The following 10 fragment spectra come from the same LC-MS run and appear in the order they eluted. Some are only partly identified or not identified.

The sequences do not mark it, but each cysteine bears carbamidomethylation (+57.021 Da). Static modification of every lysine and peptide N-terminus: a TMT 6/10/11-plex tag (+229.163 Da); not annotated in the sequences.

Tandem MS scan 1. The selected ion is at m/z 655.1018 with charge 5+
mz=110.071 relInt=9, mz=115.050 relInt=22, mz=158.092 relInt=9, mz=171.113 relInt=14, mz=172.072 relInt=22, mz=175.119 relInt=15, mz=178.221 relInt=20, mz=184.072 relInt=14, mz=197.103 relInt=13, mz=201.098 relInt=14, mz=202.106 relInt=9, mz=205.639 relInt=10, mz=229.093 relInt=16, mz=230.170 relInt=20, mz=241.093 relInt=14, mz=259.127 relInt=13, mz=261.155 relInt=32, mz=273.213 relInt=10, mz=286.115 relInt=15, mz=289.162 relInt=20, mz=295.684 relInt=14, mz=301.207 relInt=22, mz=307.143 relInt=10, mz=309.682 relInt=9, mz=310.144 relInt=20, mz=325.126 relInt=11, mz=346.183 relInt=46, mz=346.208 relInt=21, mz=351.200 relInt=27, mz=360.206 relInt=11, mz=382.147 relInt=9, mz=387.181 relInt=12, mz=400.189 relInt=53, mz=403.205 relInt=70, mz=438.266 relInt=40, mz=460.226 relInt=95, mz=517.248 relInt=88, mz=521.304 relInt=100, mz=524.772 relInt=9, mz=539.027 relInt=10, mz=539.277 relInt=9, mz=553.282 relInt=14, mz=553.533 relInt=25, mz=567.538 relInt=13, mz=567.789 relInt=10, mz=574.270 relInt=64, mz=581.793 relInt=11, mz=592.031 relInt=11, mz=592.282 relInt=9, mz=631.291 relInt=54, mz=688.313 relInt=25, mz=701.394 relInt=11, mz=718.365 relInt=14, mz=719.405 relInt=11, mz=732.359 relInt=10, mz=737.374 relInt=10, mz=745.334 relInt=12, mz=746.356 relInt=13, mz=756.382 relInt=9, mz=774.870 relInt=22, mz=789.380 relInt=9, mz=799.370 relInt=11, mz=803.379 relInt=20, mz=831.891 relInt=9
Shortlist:
1) AHT(+79.97)PTPGIYMGRPTHSGGGGGGGGGGGGGGGGGGGR | high
Chemical formula: C127[13C]4H205N47[15N]O47PS; Theoretical neutral mass: 3270.4690 Da; Matched intensity: 68%; Cleavages seen: 13 of 35; Organism: Mus musculus
Ions assigned:
- imm. H, 110.071
- int GG, 115.050
- y1-NH3, 158.092
- int GI, 171.113
- int GGG, 172.072
- y1, 175.119
- y5(2+), 202.106
- int GGGG, 229.093
- whole tag, 230.170
- y7(2+), 259.127
- b3-H3PO4(2+), 261.155
- a1, 273.213
- y3, 289.162
- b1, 301.207
- b4-H3PO4(2+), 309.682
- b3(2+), 310.144
- y4, 346.183
- b5-H3PO4(2+), 360.206
- b5-H2O(2+), 400.189
- y5, 403.205
- b2, 438.266
- y6, 460.226
- y7, 517.248
- b3-H3PO4, 521.304
- y8, 574.270
- y9, 631.291
- y10, 688.313
- b5-H3PO4, 719.405
- y11, 745.334
- b5-H2O, 799.370

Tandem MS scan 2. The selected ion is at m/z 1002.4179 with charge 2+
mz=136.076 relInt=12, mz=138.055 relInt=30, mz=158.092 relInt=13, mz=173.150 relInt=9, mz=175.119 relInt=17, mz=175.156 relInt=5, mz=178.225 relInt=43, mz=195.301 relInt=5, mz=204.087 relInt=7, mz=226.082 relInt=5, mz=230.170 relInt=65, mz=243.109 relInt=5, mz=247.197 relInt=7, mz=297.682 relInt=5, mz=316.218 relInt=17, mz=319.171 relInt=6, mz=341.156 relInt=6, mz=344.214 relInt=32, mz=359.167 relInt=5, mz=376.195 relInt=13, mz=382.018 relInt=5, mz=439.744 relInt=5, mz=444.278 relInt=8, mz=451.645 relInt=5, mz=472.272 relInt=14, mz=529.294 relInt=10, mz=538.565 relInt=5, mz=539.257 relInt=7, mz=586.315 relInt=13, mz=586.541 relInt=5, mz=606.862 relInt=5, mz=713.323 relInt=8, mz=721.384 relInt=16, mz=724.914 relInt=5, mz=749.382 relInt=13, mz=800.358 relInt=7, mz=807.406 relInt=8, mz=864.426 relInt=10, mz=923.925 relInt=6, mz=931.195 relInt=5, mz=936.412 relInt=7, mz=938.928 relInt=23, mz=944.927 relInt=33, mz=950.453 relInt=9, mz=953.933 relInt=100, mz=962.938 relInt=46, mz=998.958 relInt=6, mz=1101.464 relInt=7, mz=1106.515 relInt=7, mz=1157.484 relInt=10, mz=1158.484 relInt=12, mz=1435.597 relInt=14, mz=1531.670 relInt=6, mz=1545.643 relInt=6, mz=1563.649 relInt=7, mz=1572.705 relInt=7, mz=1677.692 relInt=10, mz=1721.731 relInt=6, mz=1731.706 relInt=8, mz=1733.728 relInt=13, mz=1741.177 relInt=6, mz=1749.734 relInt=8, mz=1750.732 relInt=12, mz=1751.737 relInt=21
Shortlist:
1) NQGGYGGSSS(+79.97)SSSYGSGR | low
2) NQGGYGGSS(+79.97)SSSSYGSGR | very low
Ions assigned, taking the likeliest candidate:
- imm. Y, 136.076
- y1-NH3, 158.092
- y1, 175.119
- whole tag, 230.170
- int QGG, 243.109
- a1, 316.218
- y3, 319.171
- b1, 344.214
- y4-NH3, 359.167
- y4, 376.195
- a2, 444.278
- b2, 472.272
- b3, 529.294
- y5, 539.257
- b4, 586.315
- y7, 713.323
- a5, 721.384
- b5, 749.382
- y8, 800.358
- b8, 950.453
- b10-H3PO4, 1106.515
- y13-H3PO4, 1157.484
- y13-H3PO4 isotope, 1158.484

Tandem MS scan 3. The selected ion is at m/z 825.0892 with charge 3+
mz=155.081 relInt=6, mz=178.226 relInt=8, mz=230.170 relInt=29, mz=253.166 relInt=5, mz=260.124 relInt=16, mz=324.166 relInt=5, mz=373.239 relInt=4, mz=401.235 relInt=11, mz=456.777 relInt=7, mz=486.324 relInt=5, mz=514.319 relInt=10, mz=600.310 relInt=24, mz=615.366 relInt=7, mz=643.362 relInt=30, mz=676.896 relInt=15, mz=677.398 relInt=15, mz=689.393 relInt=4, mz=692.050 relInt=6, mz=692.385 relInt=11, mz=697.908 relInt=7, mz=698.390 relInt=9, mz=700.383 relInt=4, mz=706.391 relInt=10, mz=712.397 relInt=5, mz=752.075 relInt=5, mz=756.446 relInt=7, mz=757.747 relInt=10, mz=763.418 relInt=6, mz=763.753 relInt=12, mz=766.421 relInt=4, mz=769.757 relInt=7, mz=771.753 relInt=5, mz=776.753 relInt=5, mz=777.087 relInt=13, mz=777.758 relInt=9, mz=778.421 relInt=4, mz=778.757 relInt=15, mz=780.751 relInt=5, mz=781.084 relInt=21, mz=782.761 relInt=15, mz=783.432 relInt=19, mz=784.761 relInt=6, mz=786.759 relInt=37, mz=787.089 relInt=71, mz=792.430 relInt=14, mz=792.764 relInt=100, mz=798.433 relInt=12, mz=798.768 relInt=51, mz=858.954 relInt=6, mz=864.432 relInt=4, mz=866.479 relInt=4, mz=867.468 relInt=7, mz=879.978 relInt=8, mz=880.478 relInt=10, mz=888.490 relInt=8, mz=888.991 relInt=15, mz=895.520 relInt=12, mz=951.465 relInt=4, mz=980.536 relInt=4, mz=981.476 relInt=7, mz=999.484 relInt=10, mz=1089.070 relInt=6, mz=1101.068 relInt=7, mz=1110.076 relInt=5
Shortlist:
1) GNLELRPGATRPGASS(+79.97)PSRPGS | moderate
2) GNLELRPGATRPGAS(+79.97)SPSRPGS | very low
Organism: Mus musculus
Ions assigned, taking the likeliest candidate:
- whole tag, 230.170
- y3, 260.124
- a2, 373.239
- b2, 401.235
- b6(2+), 456.777
- a3, 486.324
- b3, 514.319
- y6, 600.310
- a4, 615.366
- b4, 643.362
- b11-NH3(2+), 689.393
- b11(2+), 697.908
- b5, 756.446
- parent-H3PO4(3+), 792.430
- b16-H3PO4(2+), 888.490
- b16-H3PO4(2+) isotope, 888.991
- b6-NH3, 895.520
- b18-H3PO4(2+), 980.536
- y11-H3PO4, 981.476

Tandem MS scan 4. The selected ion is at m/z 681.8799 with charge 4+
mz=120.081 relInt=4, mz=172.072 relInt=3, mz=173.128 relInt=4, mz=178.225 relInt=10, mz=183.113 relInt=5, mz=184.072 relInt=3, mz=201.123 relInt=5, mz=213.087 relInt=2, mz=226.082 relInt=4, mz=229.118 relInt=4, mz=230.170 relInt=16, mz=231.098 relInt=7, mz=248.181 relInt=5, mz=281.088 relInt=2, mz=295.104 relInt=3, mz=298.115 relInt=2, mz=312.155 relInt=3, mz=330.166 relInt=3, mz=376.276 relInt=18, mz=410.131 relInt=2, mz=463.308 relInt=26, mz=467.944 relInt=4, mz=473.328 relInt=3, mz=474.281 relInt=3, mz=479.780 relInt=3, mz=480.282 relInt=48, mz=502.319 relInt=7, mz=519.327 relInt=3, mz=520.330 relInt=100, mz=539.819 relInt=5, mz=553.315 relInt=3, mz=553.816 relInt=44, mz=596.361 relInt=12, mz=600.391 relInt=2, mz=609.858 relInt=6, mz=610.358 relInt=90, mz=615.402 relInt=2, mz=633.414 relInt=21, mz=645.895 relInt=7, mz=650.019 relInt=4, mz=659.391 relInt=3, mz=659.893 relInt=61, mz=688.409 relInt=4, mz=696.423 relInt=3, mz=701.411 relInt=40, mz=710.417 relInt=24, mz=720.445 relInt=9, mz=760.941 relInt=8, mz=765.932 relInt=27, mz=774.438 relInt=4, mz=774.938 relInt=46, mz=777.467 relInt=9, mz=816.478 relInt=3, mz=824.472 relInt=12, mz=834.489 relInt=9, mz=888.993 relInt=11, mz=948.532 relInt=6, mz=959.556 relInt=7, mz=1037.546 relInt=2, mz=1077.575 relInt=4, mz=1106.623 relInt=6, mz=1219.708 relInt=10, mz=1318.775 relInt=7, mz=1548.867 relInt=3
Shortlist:
1) EKGADFLVTEVENGGSLGSK | high
Chemical formula: C111[13C]12H201N26[15N]3O39; Theoretical neutral mass: 2723.4950 Da; Matched intensity: 87%; Cleavages seen: 15 of 19; Organism: Mus musculus
Ions assigned:
- imm. F, 120.081
- int NG, 172.072
- int VT-CO, 173.128
- int VT-H2O, 183.113
- int VT, 201.123
- int TE-H2O, 213.087
- int EV, 229.118
- whole tag, 230.170
- int TE, 231.098
- int VTE-H2O, 312.155
- int VTE, 330.166
- y1, 376.276
- y2, 463.308
- b5(2+), 480.282
- y3-H2O, 502.319
- y3, 520.330
- b6(2+), 553.816
- b7(2+), 610.358
- y4-H2O, 615.402
- y4, 633.414
- b8(2+), 659.893
- b9-H2O(2+), 701.411
- b9(2+), 710.417
- y5, 720.445
- b10-H2O(2+), 765.932
- b10(2+), 774.938
- y6, 777.467
- y7-H2O, 816.478
- b11(2+), 824.472
- y7, 834.489
- b12(2+), 888.993
- y8, 948.532
- b5, 959.556
- b16-H2O(2+), 1037.546
- y9, 1077.575
- b6, 1106.623
- b7, 1219.708
- b8, 1318.775
- b10, 1548.867

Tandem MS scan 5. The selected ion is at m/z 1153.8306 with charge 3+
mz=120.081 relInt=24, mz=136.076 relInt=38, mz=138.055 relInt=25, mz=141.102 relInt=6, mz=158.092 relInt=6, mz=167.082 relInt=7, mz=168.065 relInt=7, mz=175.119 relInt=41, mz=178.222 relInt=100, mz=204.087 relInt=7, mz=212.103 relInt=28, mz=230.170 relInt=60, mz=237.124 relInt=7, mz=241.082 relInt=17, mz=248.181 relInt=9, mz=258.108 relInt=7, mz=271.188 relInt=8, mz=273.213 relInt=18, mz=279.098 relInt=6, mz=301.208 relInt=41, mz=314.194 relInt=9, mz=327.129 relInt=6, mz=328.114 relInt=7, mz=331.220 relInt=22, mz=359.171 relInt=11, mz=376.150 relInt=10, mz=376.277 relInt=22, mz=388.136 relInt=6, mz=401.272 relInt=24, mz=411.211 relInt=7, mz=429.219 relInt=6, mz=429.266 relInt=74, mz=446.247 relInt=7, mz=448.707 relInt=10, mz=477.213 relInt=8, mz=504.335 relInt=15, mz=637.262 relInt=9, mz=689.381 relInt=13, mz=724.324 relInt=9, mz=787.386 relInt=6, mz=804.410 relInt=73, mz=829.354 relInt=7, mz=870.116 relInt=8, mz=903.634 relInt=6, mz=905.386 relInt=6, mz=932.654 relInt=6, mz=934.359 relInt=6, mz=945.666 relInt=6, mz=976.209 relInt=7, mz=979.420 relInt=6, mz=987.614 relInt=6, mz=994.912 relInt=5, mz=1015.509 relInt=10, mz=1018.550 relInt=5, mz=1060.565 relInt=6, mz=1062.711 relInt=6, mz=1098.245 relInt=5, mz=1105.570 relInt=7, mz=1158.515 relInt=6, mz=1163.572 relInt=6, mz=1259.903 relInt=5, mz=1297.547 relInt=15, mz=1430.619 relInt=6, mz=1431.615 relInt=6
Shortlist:
1) AQPYDPNFYDETYDYGGFTM(+15.99)MFDDRR | low
2) AQPYDPNFYDETYDYGGFTMM(+15.99)FDDRR | low
Organism: Mus musculus
Ions assigned, taking the likeliest candidate:
- imm. F, 120.081
- imm. Y, 136.076
- y1-NH3, 158.092
- y1, 175.119
- int PN, 212.103
- whole tag, 230.170
- a1, 273.213
- int YD, 279.098
- b1, 301.208
- y2-NH3, 314.194
- int DPN, 327.129
- y2, 331.220
- int PNF, 359.171
- int PYD, 376.150
- a2, 401.272
- y3-NH3, 429.219
- b2, 429.266
- y3, 446.247
- int PNFYD, 637.262
- b4, 689.381
- b5-NH3, 787.386
- b5, 804.410
- b7, 1015.509

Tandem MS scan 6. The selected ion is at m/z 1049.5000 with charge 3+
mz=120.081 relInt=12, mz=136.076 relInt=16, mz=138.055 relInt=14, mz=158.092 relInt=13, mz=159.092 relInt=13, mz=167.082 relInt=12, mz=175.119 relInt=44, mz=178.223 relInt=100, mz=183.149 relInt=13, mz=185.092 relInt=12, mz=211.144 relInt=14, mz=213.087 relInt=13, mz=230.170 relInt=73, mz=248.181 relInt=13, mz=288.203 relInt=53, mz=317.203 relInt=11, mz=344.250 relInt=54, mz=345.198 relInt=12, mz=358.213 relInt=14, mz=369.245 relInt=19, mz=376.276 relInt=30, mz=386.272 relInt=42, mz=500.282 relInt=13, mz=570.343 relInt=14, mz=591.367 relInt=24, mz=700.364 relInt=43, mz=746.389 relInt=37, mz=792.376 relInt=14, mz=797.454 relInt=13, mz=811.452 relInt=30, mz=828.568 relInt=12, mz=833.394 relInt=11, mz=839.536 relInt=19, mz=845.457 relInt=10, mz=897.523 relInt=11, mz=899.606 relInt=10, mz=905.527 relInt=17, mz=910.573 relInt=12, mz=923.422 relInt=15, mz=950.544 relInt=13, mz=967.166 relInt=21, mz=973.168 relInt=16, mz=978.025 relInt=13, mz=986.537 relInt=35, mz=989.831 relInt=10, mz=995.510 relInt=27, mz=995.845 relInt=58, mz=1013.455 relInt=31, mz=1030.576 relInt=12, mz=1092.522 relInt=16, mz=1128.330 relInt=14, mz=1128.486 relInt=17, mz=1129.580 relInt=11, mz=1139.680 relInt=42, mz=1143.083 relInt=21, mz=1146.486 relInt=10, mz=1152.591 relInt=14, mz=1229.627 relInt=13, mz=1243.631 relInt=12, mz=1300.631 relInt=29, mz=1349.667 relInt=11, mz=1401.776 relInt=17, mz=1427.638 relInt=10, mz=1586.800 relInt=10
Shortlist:
1) RPLFLAPDFDRWLDES(+79.97)DAEM(+15.99)ELR | high
Chemical formula: C134[13C]4H210N34[15N]O45PS; Theoretical neutral mass: 3145.4783 Da; Matched intensity: 36%; Cleavages seen: 6 of 22; Organism: Mus musculus
Ions assigned:
- imm. F, 120.081
- y1-NH3, 158.092
- imm. W, 159.092
- y1, 175.119
- whole tag, 230.170
- y2, 288.203
- int PLF, 358.213
- b1, 386.272
- y4-CH4SO, 500.282
- b8(2+), 570.343
- y6-CH4SO, 700.364
- b5-NH3, 839.536
- b6-NH3, 910.573
- b14-NH3(2+), 978.025
- b14(2+), 986.537
- b8, 1139.680
- b17-H3PO4(2+), 1143.083
- b10, 1401.776

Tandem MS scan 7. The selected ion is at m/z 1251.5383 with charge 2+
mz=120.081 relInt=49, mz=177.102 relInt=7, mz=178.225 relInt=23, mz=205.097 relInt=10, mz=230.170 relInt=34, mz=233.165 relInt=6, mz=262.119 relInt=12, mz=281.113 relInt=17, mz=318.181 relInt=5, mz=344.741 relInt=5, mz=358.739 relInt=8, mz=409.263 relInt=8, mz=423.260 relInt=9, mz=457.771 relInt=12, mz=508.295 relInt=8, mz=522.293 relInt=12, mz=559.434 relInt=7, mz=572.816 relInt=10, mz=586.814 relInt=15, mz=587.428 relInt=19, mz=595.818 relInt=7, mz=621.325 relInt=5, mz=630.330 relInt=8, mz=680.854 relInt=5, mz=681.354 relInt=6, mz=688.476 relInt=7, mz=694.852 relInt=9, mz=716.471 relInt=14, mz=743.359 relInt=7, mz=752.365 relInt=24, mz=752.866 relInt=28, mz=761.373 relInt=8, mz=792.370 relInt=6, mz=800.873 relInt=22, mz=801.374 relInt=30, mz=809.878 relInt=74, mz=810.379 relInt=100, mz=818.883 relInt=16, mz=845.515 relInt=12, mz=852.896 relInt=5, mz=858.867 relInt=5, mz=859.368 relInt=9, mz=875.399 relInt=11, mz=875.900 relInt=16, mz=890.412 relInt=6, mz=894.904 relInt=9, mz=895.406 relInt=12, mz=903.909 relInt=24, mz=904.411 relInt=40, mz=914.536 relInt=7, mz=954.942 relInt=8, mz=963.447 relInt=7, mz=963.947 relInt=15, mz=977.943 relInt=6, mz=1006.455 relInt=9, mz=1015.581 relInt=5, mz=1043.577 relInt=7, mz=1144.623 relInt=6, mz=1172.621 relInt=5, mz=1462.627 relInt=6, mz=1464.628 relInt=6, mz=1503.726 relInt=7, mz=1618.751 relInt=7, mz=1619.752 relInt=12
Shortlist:
1) KEES(+79.97)EESEDDMGFGLFD | very high
Chemical formula: C98[13C]8H159N20[15N]2O43PS; Theoretical neutral mass: 2501.0599 Da; Matched intensity: 61%; Cleavages seen: 5 of 16; Organism: Mus musculus
Ions assigned:
- imm. F, 120.081
- whole tag, 230.170
- int GFG, 262.119
- y2, 281.113
- int FGL, 318.181
- a1, 559.434
- b1, 587.428
- a2, 688.476
- b8-H3PO4(2+), 694.852
- b2, 716.471
- b9-H3PO4(2+), 752.365
- b9-H3PO4(2+) isotope, 752.866
- b10-H3PO4(2+), 809.878
- b10-H3PO4(2+) isotope, 810.379
- b3, 845.515
- b10(2+), 858.867
- b10(2+) isotope, 859.368
- b11-H3PO4(2+), 875.399
- b11-H3PO4(2+) isotope, 875.900
- b12-H3PO4(2+), 903.909
- b12-H3PO4(2+) isotope, 904.411
- b4-H3PO4, 914.536
- b5-H3PO4, 1043.577
- b6-H3PO4, 1172.621
- b9-H3PO4, 1503.726
- b10-H3PO4, 1618.751
- b10-H3PO4 isotope, 1619.752

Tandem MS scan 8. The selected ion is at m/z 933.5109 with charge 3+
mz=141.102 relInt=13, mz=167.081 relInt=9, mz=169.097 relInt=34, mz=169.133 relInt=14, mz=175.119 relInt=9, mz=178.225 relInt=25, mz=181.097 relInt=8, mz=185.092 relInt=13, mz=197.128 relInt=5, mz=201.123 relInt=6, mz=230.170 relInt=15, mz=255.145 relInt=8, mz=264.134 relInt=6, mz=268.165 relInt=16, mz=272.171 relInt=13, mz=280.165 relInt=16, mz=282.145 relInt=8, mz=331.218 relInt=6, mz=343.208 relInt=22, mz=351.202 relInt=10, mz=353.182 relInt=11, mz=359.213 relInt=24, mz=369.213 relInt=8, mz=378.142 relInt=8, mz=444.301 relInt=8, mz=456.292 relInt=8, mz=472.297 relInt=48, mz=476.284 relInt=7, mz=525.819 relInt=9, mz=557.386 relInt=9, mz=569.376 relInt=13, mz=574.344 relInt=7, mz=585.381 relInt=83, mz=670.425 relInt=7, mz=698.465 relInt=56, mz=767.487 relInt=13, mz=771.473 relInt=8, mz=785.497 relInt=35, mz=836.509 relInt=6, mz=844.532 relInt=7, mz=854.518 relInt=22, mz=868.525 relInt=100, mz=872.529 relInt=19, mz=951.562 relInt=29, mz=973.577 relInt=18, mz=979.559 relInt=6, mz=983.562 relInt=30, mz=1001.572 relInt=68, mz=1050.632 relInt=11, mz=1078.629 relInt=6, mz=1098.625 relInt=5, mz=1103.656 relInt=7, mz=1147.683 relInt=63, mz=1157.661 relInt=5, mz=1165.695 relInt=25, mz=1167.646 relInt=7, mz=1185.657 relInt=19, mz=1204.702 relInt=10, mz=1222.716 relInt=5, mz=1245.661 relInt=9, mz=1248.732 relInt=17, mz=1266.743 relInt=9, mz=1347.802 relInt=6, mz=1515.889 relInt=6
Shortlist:
1) ELILSSEPSPAVTPVT(+79.97)PTTLIAPR | very high
Chemical formula: C120[13C]4H210N28[15N]O41P; Theoretical neutral mass: 2797.5081 Da; Matched intensity: 88%; Cleavages seen: 18 of 23; Organism: Mus musculus
Ions assigned:
- int PA-CO, 141.102
- int PS-H2O, 167.081
- int PA, 169.097
- int PV-CO, 169.133
- y1, 175.119
- int PS, 185.092
- int PV, 197.128
- int LS, 201.123
- whole tag, 230.170
- y2-NH3, 255.145
- int PSP-H2O, 264.134
- int PAV, 268.165
- y2, 272.171
- int PSP, 282.145
- a1, 331.218
- y3, 343.208
- int PSPA, 353.182
- b1, 359.213
- int PAVT, 369.213
- int PVT(+79.97), 378.142
- a2, 444.301
- y4, 456.292
- b2, 472.297
- y9-H3PO4(2+), 476.284
- y10-H3PO4(2+), 525.819
- a3, 557.386
- y5, 569.376
- y11-H3PO4(2+), 574.344
- b3, 585.381
- y6, 670.425
- b4, 698.465
- b5-H2O, 767.487
- y7, 771.473
- b5, 785.497
- a6, 844.532
- b6-H2O, 854.518
- y8, 868.525
- b6, 872.529
- y9-H3PO4, 951.562
- a7, 973.577
- b7-H2O, 983.562
- b7, 1001.572
- y10-H3PO4, 1050.632
- b8, 1098.625
- y11-H3PO4, 1147.683
- a9, 1157.661
- b9-H2O, 1167.646
- b9, 1185.657
- y11, 1245.661
- y12-H3PO4, 1248.732
- y13-H3PO4, 1347.802
- y15-H3PO4, 1515.889

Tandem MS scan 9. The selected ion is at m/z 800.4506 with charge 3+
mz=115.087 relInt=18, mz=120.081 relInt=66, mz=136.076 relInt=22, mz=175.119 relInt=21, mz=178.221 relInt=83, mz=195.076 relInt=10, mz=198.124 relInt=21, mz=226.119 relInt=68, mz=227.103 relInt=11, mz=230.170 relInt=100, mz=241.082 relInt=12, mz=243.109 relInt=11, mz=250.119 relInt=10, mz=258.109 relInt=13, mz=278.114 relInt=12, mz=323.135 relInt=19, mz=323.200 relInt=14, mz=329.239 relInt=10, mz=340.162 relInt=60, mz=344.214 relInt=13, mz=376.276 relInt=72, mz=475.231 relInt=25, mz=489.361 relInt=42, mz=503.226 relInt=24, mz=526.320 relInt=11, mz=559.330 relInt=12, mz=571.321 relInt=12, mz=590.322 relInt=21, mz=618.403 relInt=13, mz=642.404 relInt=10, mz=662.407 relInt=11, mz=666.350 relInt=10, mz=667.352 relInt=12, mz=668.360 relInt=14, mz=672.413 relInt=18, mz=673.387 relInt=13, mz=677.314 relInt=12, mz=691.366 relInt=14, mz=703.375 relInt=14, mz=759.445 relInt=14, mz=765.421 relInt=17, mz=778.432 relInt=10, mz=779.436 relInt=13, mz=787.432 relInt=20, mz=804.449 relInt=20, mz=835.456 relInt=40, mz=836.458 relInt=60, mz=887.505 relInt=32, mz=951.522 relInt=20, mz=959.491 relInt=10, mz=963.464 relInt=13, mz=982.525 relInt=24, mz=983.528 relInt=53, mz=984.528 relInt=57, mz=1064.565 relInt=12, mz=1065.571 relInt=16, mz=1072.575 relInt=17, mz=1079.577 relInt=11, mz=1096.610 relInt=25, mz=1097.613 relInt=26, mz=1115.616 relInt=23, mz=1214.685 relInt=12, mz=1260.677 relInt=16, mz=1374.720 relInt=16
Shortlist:
1) VETLSQVEVILQQSAADIAR | high
Chemical formula: C101[13C]4H180N27[15N]O35; Theoretical neutral mass: 2398.3270 Da; Matched intensity: 20%; Cleavages seen: 11 of 19; Organism: Mus musculus
Ions assigned:
- y1, 175.119
- whole tag, 230.170
- b1, 329.239
- b3, 559.330
- b4, 672.413
- y7, 703.375
- b5, 759.445
- b6, 887.505
- y9, 959.491
- y10, 1072.575
- b8-H2O, 1097.613
- b8, 1115.616
- b9, 1214.685

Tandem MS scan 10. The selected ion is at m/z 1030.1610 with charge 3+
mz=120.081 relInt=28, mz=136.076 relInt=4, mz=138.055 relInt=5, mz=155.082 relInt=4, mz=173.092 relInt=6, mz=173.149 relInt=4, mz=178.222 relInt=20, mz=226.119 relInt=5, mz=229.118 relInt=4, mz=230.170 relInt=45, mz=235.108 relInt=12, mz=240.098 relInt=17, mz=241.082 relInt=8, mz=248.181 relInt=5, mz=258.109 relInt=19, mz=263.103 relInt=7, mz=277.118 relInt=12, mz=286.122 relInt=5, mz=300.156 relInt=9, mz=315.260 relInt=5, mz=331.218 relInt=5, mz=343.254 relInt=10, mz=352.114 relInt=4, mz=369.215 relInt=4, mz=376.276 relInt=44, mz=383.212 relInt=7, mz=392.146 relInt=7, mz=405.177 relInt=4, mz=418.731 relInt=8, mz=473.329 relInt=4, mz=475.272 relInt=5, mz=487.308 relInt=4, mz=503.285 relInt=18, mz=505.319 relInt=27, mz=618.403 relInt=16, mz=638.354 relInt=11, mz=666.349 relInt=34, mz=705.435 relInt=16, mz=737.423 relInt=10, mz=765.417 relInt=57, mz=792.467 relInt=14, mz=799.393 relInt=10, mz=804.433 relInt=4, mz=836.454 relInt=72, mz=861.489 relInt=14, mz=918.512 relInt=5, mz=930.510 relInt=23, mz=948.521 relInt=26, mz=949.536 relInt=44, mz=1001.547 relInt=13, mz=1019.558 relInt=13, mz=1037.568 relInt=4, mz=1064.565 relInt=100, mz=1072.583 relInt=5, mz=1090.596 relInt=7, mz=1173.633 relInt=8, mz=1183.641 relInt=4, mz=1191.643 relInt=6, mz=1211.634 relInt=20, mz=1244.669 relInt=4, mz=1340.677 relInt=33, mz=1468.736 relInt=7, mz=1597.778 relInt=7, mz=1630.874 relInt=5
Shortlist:
1) LCYVALDFEQEMATAASS(+79.97)SSLEK | high
2) LCYVALDFEQEMATAAS(+79.97)SSSLEK | very low
Chemical formula: C125[13C]8H213N28[15N]2O47PS2; Theoretical neutral mass: 3087.4588 Da; Matched intensity: 83%; Cleavages seen: 16 of 22
Ions assigned, taking the likeliest candidate:
- imm. F, 120.081
- imm. Y, 136.076
- int AT-H2O, 155.082
- int AT, 173.092
- int LD, 229.118
- whole tag, 230.170
- int DF-CO, 235.108
- int EQ-H2O, 240.098
- int EQ, 258.109
- int DF, 263.103
- int FE, 277.118
- int ALD, 300.156
- a1, 315.260
- b1, 343.254
- y1, 376.276
- int DFE, 392.146
- int FEQ, 405.177
- y2-H2O, 487.308
- b2, 503.285
- y2, 505.319
- y3, 618.403
- a3, 638.354
- b3, 666.349
- y4, 705.435
- a4, 737.423
- b4, 765.417
- y5, 792.467
- b5, 836.454
- y6-H3PO4, 861.489
- y7-H3PO4, 948.521
- b6, 949.536
- y8-H3PO4, 1019.558
- b7, 1064.565
- y9-H3PO4, 1090.596
- a8, 1183.641
- y10-H3PO4, 1191.643
- b8, 1211.634
- b9, 1340.677
- b10, 1468.736
- b11, 1597.778

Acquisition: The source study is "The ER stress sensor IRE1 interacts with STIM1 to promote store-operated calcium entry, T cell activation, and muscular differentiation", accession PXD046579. The sample derives from Mus musculus. Recorded for this sample: strain: mouse embryonic fibroblasts; material: cells; medium: 25 mM glucose medium; extract: Fe-NTA phosphopeptide enrichment; mixed genotypes: IRE1 knockout and IRE1 knockout with IRE1-HA re-expression. The sample was digested using trypsin. Acquired on Orbitrap Fusion Lumos with HCD.